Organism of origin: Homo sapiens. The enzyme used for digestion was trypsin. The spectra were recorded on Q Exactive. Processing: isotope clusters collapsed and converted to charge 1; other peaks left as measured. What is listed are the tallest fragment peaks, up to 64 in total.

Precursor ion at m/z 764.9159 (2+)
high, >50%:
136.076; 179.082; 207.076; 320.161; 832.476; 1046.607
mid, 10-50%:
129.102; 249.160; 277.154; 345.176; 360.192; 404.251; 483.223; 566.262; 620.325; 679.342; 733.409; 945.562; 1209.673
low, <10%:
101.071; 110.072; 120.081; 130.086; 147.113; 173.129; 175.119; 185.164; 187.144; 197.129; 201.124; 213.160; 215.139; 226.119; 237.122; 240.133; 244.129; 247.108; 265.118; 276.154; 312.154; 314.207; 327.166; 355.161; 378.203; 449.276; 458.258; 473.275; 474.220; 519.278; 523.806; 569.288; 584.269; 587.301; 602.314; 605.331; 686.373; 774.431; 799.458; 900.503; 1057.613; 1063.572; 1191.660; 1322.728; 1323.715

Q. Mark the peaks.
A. y1 +K (147.113), y2 +E (276.154), y3 +K (404.251), y4 +D (519.278), y5 +T (620.325), y6 +I (733.409), y7 +V (832.476), y8 +L (945.562), y9 +T (1046.607), y9^2+ (523.806), y10 +Y (1209.673), b1 +(carb)-Y (207.076), b2 +L (320.161), b3 +Y (483.223), b4 +T (584.269), y1-H2O (129.102), y1-NH3 (130.086), y5-H2O (602.314), y10-H2O (1191.660), b4-H2O (566.262), b5-H2O (679.342), a1 (179.082), int(LV-CO) (185.164), int(TL-CO) (187.144), int(TL-H2O) (197.129), int(LV) (213.160), int(TL) (215.139), int(YT-CO) (237.122), int(DK) (244.129), int(YT-H2O) (247.108), int(LY-CO) (249.160), int(YT) (265.118), int(LY) (277.154), int(TLV) (314.207), int(TDK-H2O) (327.166), int(TDK) (345.176), int(LYT-H2O) (360.192), int(LYT) (378.203), int(ITDK) (458.258), int(TDKE) (474.220), immonium Y (136.076)

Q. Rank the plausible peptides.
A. (carb)-YLYTLVITDKEK [85%]

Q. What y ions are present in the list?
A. y1, y2, y3, y4, y5, y6, y7, y8, y9 and y10.

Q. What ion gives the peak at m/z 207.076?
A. The annotation at m/z 207.076 is b1, which stands for the first residue (Y), charge 1+.

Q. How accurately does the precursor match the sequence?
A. Theory gives m/z 764.9165; the error is then -0.8 ppm.

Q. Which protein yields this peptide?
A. Large ribosomal subunit protein eL38 (RPL38, P63173), residues 41 to 52.